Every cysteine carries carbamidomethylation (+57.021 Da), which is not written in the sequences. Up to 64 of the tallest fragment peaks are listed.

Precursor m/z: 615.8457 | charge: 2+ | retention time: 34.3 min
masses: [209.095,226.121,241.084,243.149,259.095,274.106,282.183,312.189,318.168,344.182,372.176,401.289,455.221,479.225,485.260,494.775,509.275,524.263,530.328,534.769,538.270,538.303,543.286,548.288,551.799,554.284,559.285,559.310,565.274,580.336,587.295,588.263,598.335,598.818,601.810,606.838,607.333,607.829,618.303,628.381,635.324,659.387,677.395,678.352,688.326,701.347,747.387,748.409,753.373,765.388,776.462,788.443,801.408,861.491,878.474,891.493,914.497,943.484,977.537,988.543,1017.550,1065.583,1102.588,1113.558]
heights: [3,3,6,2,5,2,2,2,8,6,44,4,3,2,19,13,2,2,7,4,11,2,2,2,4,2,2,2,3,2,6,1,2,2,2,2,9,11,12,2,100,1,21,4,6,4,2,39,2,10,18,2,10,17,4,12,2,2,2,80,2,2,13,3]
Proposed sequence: KNPDVFELIR
P(correct): 99%
PTMs: none
Formula: C56H91N15O16
Calculated monoisotopic mass: 1229.6768 Da
Mass error: +0.0 ppm
Cleavages seen: 8 of 9
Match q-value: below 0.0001
Residues the ladder does not order: I9-R10
Explained peaks: 226.121 -> b2-NH3, 243.149 -> b2, 401.289 -> y3, 455.221 -> b4, 494.775 -> y8^2, 530.328 -> y4, 543.286 -> y9-NH3^2, 551.799 -> y9^2, 554.284 -> b5, 588.263 -> PDVFE internal, 606.838 -> parent-H2O^2, 607.333 -> parent-NH3^2, 607.829 -> parent-NH3^2 iso1, 659.387 -> y5-H2O, 677.395 -> y5, 701.347 -> PDVFEL internal, 776.462 -> y6, 891.493 -> y7, 943.484 -> b8, 988.543 -> y8, 1102.588 -> y9
Another precursor seems to contribute: FGIIIESAEPR/2 at m/z 616.33, with 559.285 -> y5, 688.326 -> y6, 801.408 -> y7, 914.497 -> y8

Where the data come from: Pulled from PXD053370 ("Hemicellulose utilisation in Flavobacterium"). The sample originates from Flavobacterium sp. F52. The sample: strain: DSM2064 (UW101); material: whole cells; medium: minimal A medium with xyloglucan. Proteolysis: trypsin. Spectra were acquired on Orbitrap Fusion.